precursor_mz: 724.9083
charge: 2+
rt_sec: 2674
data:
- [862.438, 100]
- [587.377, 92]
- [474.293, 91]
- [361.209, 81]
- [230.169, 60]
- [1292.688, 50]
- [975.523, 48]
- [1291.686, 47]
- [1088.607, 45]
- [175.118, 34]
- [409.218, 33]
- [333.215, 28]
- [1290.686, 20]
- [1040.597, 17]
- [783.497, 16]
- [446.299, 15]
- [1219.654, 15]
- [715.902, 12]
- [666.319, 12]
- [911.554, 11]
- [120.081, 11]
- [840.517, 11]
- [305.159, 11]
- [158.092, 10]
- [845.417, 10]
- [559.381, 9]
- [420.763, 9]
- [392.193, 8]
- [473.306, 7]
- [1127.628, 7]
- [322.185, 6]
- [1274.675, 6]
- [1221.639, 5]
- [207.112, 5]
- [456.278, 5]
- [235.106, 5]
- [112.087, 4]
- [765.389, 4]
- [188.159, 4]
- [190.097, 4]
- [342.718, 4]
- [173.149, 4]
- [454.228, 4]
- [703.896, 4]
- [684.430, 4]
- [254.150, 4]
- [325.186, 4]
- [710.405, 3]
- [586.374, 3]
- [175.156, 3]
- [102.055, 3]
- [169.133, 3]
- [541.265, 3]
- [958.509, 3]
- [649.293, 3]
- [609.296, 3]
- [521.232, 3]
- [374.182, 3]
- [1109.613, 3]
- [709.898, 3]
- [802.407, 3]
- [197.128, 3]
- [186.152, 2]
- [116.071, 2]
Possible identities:
1. [+229.1629]-MILPVGAESFR (99%)
Chemical formula: C63[13C]4H110N15[15N]O17S; Calculated monoisotopic mass: 1447.8060 Da; Error: -2.7 ppm; Matched intensity: 80%; Protein's organism: Mus musculus; Cleavage: one end was not made by the enzyme; Order not fixed by the main ion series: none
Explained peaks:
862.438	y8
587.377	b3
474.293	b2
361.209	b1
230.169	whole tag
975.523	y9
1088.607	y10
175.118	y1
409.218	y3
333.215	a1
1040.597	b8
783.497	b5
446.299	a2
715.902	precursor-H2O(2+)
666.319	y6
911.554	b7
120.081	imm F
840.517	b6
305.159	y2-NH3
158.092	y1-NH3
845.417	y8-NH3
559.381	a3
392.193	y3-NH3
1127.628	b9
322.185	y2
207.112	int(SF-CO)
456.278	b2-H2O
235.106	int(SF)
112.087	imm R-NH3
765.389	y7
454.228	int(PVGAE)
684.430	b4
254.150	int(PVG)
325.186	int(PVGA)
102.055	imm E
169.133	int(PV-CO)
649.293	y6-NH3
609.296	y5
521.232	y4-NH3
1109.613	b9-H2O
197.128	int(PV)

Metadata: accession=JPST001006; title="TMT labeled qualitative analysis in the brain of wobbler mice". This sample is of Mus musculus origin. Sample details: material: brain; tmt mix: wobbler and wild type; fraction: 5. Protein cleavage by trypsin. These spectra were measured on Q Exactive.